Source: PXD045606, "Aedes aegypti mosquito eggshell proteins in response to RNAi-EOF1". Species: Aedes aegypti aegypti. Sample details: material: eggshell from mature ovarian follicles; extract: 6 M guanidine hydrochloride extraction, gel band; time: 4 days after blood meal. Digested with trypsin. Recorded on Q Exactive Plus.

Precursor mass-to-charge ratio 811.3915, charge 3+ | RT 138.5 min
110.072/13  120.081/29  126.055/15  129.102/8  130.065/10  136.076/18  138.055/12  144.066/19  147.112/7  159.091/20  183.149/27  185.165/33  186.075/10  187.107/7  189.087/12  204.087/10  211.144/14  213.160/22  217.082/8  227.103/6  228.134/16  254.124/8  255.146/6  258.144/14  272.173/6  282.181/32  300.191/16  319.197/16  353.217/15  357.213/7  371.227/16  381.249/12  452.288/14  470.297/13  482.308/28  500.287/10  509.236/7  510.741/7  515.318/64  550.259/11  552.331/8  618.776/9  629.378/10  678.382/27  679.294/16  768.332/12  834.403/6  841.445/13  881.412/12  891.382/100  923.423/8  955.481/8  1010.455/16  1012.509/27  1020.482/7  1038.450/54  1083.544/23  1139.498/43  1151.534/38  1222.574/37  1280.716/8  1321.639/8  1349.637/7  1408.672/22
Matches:
1. DTWEVHLEEPIAGNYYPVTAK	high
Mods: none; Calculated monoisotopic mass: 2431.1696 Da; Bond coverage: 14 of 20; Precursor neutral mass: 2431.153 Da
Annotation: 147.112 (y1 +K), 319.197 (y3 +TA), 515.318 (y5 +PV), 678.382 (y6 +Y), 841.445 (y7 +Y), 955.481 (y8 +N), 1012.509 (y9 +G), 1083.544 (y10 +A), 217.082 (b2 +DT), 768.332 (b6), 881.412 (b7 +L), 1010.455 (b8 +E), 1139.498 (b9 +E), 618.776 (b10 2+ +P), 1349.637 (b11 +I), 129.102 (y1-H2O), 189.087 (a2), 1321.639 (a11), 282.181 (internal PIA), 509.236 (internal HLEE), 110.072 (imm(H)), 136.076 (imm(Y)), 159.091 (imm(W))